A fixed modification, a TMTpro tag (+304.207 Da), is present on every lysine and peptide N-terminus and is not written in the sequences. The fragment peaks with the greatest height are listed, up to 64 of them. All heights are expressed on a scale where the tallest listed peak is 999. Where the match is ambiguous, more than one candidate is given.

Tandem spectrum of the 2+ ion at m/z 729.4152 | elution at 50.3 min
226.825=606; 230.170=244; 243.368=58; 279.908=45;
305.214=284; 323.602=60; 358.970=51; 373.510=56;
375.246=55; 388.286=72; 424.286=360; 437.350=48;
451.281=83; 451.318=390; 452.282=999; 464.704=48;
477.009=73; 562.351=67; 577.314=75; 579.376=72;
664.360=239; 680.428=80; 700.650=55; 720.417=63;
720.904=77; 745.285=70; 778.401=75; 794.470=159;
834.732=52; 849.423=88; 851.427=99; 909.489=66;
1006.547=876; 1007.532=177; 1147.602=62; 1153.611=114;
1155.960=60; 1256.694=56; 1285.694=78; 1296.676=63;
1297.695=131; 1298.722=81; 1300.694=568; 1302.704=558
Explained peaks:
- 305.21: cleaved tag
- 424.29: a1
- 451.32: y1
- 452.28: b1
- 562.35: y2-NH3
- 579.38: y2
- 664.36: b3
- 680.43: y3
- 720.42: p-H2O^2
- 720.90: p-NH3^2
- 778.40: b4
- 794.47: y4
- 909.49: y5
- 1006.55: y6
ID: FPDNTQK (prob. 99%)
PTMs: only the fixed ones | Molecular formula: C53[13C]14H106N12[15N]4O19 | Monoisotopic mass: 1456.8171 Da | Error: -0.9 ppm | Cleavages seen: 6 of 6 | Protein match: Putative polysaccharide deacetylase (Bd3279, Q6MI90) | Taxon: Bdellovibrio bacteriovorus | Neutral mass: 1456.816 Da

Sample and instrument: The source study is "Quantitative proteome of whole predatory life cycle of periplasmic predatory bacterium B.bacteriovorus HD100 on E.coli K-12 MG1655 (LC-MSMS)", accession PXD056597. Taxonomy: Bdellovibrio bacteriovorus HD100. Experimental condition: strain: HD100 and K-12 MG1655; material: cell pellet; genotype: wild type; medium: Ca/HEPES buffer. Digest: trypsin. The peptides were measured on Orbitrap Fusion Lumos.